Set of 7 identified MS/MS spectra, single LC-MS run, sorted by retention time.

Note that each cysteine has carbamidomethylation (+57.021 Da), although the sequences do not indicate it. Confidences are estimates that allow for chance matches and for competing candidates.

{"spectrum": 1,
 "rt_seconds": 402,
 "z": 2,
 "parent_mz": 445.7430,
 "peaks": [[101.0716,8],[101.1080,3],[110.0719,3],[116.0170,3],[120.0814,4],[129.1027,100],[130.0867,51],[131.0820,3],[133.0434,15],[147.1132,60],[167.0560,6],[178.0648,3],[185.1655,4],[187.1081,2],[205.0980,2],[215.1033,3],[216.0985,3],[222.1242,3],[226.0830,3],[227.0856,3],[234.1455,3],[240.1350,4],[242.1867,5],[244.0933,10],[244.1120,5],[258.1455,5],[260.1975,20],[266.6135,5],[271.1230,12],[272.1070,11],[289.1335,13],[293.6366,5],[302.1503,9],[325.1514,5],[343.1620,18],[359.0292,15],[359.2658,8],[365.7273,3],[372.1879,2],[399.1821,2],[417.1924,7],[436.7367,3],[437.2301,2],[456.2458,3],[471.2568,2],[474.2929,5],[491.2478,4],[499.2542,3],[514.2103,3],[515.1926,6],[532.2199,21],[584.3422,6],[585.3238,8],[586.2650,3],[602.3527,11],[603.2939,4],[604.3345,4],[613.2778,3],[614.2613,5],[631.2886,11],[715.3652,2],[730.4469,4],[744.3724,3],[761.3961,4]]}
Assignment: CKQDVLK
Estimated confidence: 99%
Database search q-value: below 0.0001; Stretches of unproven order: none
Matched peaks: imm(Q) (101.0716), imm(K) (101.1080), y1-H2O (129.1027), y1-NH3 (130.0867), a1 (133.0434), y1 (147.1132), internal-DV-CO (187.1081), internal-DV (215.1033), internal-QD-CO (216.0985), y2-H2O (242.1867), internal-QD (244.0933), y2 (260.1975), b4++ (266.6135), b2-H2O (271.1230), b2-NH3 (272.1070), b2 (289.1335), internal-QDV (343.1620), y3 (359.2658), y6++ (365.7273), internal-KQD (372.1879), b3-H2O (399.1821), b3 (417.1924), p-H2O++ (436.7367), p-NH3++ (437.2301), internal-QDVL (456.2458), internal-KQDV (471.2568), y4 (474.2929), b4-H2O (514.2103), b4-NH3 (515.1926), b4 (532.2199), y5-H2O (584.3422), y5-NH3 (585.3238), y5 (602.3527), a5 (603.2939), b5-H2O (613.2778), b5-NH3 (614.2613), b5 (631.2886), y6 (730.4469), b6 (744.3724)

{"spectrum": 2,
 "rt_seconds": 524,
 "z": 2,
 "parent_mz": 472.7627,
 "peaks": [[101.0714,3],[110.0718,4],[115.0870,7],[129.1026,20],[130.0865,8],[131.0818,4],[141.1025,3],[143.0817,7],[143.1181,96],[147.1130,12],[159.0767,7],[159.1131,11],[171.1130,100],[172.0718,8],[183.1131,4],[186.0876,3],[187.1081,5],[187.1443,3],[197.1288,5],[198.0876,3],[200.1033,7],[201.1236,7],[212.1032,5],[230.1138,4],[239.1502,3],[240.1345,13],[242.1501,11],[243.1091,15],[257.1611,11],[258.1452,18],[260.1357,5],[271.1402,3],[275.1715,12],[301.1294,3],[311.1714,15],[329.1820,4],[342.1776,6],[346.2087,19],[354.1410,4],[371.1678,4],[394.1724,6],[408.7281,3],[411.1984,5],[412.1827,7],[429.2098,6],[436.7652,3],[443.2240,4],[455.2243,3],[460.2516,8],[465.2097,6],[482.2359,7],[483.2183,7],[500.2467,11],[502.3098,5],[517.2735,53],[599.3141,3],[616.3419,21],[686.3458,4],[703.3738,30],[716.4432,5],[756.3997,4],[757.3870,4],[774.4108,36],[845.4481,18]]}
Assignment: VAASVGNAQK
Estimated confidence: 99%
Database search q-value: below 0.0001; Stretches of unproven order: none
Matched peaks: imm(Q) (101.0714), internal-AA-CO (115.0870), y1-H2O (129.1026), y1-NH3 (130.0865), internal-AS-CO (131.0818), internal-AA (143.0817), a2 (143.1181), y1 (147.1130), internal-AS (159.0767), internal-SV-CO (159.1131), b2 (171.1130), internal-GN (172.0718), internal-NA (186.0876), internal-SV (187.1081), internal-AQ (200.1033), internal-AAS-H2O (212.1032), internal-AAS (230.1138), b3 (242.1501), internal-GNA (243.1091), y2-H2O (257.1611), y2-NH3 (258.1452), internal-VGN (271.1402), y2 (275.1715), b4-H2O (311.1714), b4 (329.1820), internal-VGNA (342.1776), y3 (346.2087), internal-GNAQ (371.1678), y4-NH3 (443.2240), y4 (460.2516), y5-NH3 (500.2467), y5 (517.2735), b7 (599.3141), y6 (616.3419), y7-NH3 (686.3458), y7 (703.3738), y8-H2O (756.3997), y8-NH3 (757.3870), y8 (774.4108), y9 (845.4481)

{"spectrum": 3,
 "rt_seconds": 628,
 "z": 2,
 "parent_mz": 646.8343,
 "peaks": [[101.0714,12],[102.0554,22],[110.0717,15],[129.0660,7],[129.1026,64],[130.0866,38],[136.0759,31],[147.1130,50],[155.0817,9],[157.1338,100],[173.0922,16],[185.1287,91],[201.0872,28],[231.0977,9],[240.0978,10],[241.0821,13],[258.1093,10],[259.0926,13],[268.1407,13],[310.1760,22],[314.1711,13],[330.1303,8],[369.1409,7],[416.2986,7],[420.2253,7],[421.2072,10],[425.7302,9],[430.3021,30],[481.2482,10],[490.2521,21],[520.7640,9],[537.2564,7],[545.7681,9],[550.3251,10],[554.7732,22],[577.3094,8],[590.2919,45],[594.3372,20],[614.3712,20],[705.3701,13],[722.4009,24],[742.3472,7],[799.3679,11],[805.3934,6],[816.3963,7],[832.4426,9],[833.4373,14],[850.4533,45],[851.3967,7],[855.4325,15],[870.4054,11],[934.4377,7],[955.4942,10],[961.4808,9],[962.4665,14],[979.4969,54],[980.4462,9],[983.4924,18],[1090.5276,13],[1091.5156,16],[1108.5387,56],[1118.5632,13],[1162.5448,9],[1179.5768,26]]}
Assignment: LAEEQQRQYK
Estimated confidence: 99%
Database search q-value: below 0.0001; Stretches of unproven order: none
Matched peaks: imm(Q) (101.0714), imm(E) (102.0554), y1-H2O (129.1026), y1-NH3 (130.0866), imm(Y) (136.0759), y1 (147.1130), a2 (157.1338), internal-AE-CO (173.0922), b2 (185.1287), internal-AE (201.0872), internal-EE-CO (231.0977), internal-EQ-H2O (240.0978), internal-EE-H2O (241.0821), internal-EQ (258.1093), internal-EE (259.0926), y2 (310.1760), b3 (314.1711), internal-AEE (330.1303), y3-H2O (420.2253), y3-NH3 (421.2072), y6++ (425.7302), y7-H2O++ (481.2482), y7++ (490.2521), y8-H2O++ (545.7681), y8++ (554.7732), y4-NH3 (577.3094), y9++ (590.2919), y4 (594.3372), y5-NH3 (705.3701), y5 (722.4009), y6 (850.4533), b7 (855.4325), a8 (955.4942), y7-H2O (961.4808), y7-NH3 (962.4665), y7 (979.4969), b8 (983.4924), y8-H2O (1090.5276), y8-NH3 (1091.5156), y8 (1108.5387), y9-NH3 (1162.5448), y9 (1179.5768)

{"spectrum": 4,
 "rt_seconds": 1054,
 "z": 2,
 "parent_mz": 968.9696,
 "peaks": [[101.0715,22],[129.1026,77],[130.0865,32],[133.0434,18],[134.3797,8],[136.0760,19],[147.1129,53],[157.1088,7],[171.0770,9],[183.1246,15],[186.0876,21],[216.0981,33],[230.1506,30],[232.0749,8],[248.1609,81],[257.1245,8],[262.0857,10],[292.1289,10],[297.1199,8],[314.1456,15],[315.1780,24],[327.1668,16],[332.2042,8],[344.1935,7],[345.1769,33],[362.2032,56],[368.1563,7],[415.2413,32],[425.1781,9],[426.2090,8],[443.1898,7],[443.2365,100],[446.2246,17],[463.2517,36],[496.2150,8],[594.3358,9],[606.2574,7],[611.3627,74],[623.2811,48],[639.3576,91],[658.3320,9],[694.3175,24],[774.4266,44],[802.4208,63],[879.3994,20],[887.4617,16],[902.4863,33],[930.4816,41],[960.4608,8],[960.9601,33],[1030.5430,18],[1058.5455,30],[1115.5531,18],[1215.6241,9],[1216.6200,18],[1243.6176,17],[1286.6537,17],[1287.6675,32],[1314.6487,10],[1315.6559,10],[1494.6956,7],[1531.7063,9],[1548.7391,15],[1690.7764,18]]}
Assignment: RASQPVYQQGQACTNTK
Estimated confidence: 99%
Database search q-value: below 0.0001; Stretches of unproven order: R1-S3, P5-V6
Matched peaks: imm(Q) (101.0715), y1-H2O (129.1026), y1-NH3 (130.0865), imm(C(cam)) (133.0434), imm(Y) (136.0760), y1 (147.1129), internal-QG (186.0876), internal-SQ (216.0981), y2-H2O (230.1506), internal-AC (232.0749), y2 (248.1609), internal-QQ (257.1245), internal-CT (262.0857), internal-YQ (292.1289), internal-QQG (314.1456), b3 (315.1780), y3-H2O (344.1935), y3-NH3 (345.1769), y3 (362.2032), a4 (415.2413), b4-NH3 (426.2090), b4 (443.2365), y4-NH3 (446.2246), y4 (463.2517), y5-NH3 (606.2574), a6 (611.3627), y5 (623.2811), b6 (639.3576), y6 (694.3175), a7 (774.4266), b7 (802.4208), y8 (879.3994), a8 (902.4863), b8 (930.4816), p-NH3++ (960.4608), a9 (1030.5430), b9 (1058.5455), b10 (1115.5531), a11 (1215.6241), b11 (1243.6176), a12 (1286.6537), b12 (1314.6487), b12 iso1 (1315.6559), y13 (1494.6956)

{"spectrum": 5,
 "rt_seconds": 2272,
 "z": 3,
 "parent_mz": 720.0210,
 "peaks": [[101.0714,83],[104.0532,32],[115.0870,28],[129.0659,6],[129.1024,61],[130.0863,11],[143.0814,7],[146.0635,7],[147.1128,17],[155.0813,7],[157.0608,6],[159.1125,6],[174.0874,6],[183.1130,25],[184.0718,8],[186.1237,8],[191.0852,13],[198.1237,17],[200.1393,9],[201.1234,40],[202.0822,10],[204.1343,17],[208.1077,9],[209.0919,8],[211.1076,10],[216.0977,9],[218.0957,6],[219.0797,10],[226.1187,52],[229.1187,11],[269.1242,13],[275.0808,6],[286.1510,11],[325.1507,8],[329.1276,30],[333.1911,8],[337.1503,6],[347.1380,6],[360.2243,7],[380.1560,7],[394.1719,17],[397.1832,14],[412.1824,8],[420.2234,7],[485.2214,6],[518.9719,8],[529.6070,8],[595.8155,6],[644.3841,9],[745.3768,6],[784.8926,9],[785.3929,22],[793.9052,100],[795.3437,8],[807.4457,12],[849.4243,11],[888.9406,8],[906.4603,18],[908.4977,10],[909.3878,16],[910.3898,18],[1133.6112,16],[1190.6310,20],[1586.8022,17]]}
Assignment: MSQPQPGNQGPQTYRQGVGK
Estimated confidence: 99%
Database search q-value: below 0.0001; Stretches of unproven order: M1-S2, P4-Q5, G7-Q9, P11-Q12, R15-Q16, G17-V18
Matched peaks: imm(Q) (101.0714), imm(M) (104.0532), y1-H2O (129.1024), y1-NH3 (130.0863), y1 (147.1128), y2-H2O (186.1237), a2 (191.0852), y2 (204.1343), b2 (219.0797), internal-PGN (269.1242), b3-H2O (329.1276), b3 (347.1380), y4 (360.2243), internal-QPGN (397.1832), y11++ (595.8155), y6 (644.3841), y14++ (745.3768), y15-H2O++ (784.8926), y15-NH3++ (785.3929), y15++ (793.9052), y7 (807.4457), y16-NH3++ (849.4243), y17++ (906.4603), y8 (908.4977), y10 (1133.6112), y11 (1190.6310), y15 (1586.8022)

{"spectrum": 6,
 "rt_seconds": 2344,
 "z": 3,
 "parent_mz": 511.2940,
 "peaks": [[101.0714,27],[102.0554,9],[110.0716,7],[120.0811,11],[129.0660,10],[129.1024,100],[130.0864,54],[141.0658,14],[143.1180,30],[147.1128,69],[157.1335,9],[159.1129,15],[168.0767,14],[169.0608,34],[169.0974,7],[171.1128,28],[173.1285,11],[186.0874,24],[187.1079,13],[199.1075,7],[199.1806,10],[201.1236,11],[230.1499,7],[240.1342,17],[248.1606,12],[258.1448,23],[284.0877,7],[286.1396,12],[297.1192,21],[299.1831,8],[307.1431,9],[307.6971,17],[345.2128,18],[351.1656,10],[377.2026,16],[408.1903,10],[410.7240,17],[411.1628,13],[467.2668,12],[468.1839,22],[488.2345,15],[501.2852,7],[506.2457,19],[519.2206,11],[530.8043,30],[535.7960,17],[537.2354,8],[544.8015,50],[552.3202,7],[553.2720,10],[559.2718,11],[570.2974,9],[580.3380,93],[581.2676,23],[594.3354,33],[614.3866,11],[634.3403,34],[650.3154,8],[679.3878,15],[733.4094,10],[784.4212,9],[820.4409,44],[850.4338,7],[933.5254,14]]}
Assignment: AARAARFGISSVPTK
Estimated confidence: 90%
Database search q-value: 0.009; Stretches of unproven order: A1-R3, A4-S10
Matched peaks: imm(F) (120.0811), y1-H2O (129.1024), y1-NH3 (130.0864), y1 (147.1128), y2-H2O (230.1499), internal-GIS-H2O (240.1342), y2 (248.1606), internal-GIS (258.1448), b3 (299.1831), y3 (345.2128), b10++ (501.2852), b11-H2O++ (535.7960), b11++ (544.8015), b12++ (594.3354), b8-NH3 (784.4212)
Probable second peptide in the scan: QGQDGLLSVKETEK, 3+, precursor 511.27. Ions: b2 (186.0874), y3 (377.2026), y4 (506.2457), y5 (634.3403), y6 (733.4094), y7 (820.4409), y8 (933.5254)

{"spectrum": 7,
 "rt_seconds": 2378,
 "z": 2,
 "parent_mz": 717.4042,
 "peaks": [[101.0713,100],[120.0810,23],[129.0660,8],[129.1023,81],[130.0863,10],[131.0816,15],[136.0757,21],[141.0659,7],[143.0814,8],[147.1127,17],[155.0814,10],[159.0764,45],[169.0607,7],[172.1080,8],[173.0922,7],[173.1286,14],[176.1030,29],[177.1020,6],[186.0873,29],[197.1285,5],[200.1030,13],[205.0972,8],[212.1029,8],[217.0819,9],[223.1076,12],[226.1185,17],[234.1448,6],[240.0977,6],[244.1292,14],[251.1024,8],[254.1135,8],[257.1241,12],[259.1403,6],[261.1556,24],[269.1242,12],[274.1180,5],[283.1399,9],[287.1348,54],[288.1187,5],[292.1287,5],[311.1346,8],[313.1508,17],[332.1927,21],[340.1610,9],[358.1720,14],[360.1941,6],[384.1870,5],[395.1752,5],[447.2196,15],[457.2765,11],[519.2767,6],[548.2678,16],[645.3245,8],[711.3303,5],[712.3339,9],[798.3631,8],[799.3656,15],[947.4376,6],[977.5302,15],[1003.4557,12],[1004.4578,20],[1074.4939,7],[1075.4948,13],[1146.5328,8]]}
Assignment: TVKQPVYVADVSK
Estimated confidence: 90%
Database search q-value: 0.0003; Stretches of unproven order: T1-Q4, P5-V8, A9-V11
Matched peaks: imm(Q) (101.0713), y1-H2O (129.1023), y1-NH3 (130.0863), imm(Y) (136.0757), y1 (147.1127), a2 (173.1286), y2 (234.1448), b4 (457.2765), y5 (519.2767), y9 (977.5302)
Probable second peptide in the scan: TGQAAGFSYTDANK, 2+, precursor 715.83. Ions: b2 (159.0764), y2 (261.1556), b3 (287.1348), y3 (332.1927), b4 (358.1720), y4 (447.2196), y5 (548.2678), y6 (711.3303), y7 (798.3631)

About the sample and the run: Organism(s): Mus musculus. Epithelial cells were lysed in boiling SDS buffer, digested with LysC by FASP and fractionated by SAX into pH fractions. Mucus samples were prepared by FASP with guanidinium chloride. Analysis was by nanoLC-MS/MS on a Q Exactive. The sample: fraction: SAX fraction pH 11. The fragments were produced by HCD.